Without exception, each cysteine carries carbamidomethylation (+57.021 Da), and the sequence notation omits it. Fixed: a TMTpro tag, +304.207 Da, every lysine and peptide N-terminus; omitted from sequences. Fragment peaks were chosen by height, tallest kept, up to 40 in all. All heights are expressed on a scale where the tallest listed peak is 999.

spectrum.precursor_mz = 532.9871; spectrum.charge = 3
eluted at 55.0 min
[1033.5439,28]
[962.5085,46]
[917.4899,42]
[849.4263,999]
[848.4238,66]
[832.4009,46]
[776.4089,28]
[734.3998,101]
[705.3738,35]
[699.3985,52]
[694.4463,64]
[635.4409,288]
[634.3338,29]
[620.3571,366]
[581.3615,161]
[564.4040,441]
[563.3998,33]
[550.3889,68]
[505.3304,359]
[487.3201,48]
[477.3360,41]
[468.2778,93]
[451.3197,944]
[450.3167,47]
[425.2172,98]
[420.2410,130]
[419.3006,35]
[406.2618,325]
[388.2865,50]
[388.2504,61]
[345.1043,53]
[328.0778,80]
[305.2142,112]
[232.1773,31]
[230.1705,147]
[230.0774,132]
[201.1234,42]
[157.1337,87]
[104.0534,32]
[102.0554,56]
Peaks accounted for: 849.43: b5, 451.32: y1, 564.40: y2, 620.36: b3, 505.33: b2, 406.26: b1, 635.44: y3, 230.08: int DN, 305.21: tag ion, 734.40: b4, 345.10: int DND, 487.32: b2-H2O, 832.40: b5-NH3, 962.51: b6, 477.34: a2, 1033.54: b7
First choice: TVDNDLALK
Match probability: 0.99
Monoisotopic mass: 1595.9380 Da
Mass error: +0.9 ppm
Matched intensity: 73%
Cleavages seen: 8 of 8
Order not fixed by the main ion series: none

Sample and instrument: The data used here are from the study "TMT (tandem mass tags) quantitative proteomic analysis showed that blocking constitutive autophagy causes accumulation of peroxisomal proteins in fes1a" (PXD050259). In terms of species, the sample is from Arabidopsis thaliana. Experimental condition: material: seedlings; medium: MS solid medium. enzyme=trypsin. Data were collected with HCD fragmentation on Q Exactive HF.